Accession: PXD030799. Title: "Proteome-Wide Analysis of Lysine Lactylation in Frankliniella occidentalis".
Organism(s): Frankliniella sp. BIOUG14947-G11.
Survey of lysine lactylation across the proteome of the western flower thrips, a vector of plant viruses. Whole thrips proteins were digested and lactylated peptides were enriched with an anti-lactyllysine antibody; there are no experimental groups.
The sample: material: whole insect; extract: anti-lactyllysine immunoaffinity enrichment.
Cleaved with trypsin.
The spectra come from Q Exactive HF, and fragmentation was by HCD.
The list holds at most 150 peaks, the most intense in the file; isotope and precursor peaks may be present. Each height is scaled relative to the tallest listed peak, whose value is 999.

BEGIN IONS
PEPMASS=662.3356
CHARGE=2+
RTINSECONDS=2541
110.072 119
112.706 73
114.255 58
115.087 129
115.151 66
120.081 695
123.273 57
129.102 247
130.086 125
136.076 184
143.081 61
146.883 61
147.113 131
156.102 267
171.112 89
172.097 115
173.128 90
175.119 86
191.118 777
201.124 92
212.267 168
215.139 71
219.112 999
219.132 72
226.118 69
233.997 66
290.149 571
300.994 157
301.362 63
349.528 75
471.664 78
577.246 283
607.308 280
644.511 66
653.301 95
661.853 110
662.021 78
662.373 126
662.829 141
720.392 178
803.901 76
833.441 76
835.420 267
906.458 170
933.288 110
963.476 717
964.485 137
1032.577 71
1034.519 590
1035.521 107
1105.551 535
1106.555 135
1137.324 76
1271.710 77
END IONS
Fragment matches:
147.113 → y1 +K
607.308 → y4 +K(+72.02)EM
720.392 → y5 +I
835.420 → y6 +D
906.458 → y7 +A
963.476 → y8 +G
1034.519 → y9 +A
1105.551 → y10 +A
219.112 → b2 +AF
290.149 → b3 +A
129.102 → y1-H2O
130.086 → y1-NH3
191.118 → a2
115.087 → AA-CO internal
143.081 → AA internal
120.081 → Imm-F
964.485 → y8 isotope
1035.521 → y9 isotope
1106.555 → y10 isotope
Potential peptides:
1) AFAAGADIK(+72.02)EMK - 0.90
Mods: lactylation on K9
Calculated monoisotopic mass: 1322.6540 Da
Error: +2.0 ppm
Share of listed intensity explained: 66%
Measured neutral mass: 1322.657 Da